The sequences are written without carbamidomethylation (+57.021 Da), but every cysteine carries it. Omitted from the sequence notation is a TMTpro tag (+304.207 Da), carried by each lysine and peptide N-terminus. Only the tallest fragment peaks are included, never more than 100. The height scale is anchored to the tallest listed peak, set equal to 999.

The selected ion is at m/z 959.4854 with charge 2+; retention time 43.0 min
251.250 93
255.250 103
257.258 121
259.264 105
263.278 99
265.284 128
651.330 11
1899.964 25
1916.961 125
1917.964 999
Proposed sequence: SGSDSSQADQEAK, uncertain, 60%
Measured neutral mass: 1916.956 Da
Fragment assignments: 1917.964: p, 651.330: b4

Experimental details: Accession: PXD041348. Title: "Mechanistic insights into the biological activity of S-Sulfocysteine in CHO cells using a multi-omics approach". In terms of species, the sample is from Cricetulus griseus. Sample conditions: run type: fraction series; strain: CHO-K1 GS; material: cells; extract: tryptic peptides, high pH reversed-phase fraction; fraction: fraction 1. The protease used was trypsin. Acquired on timsTOF Pro.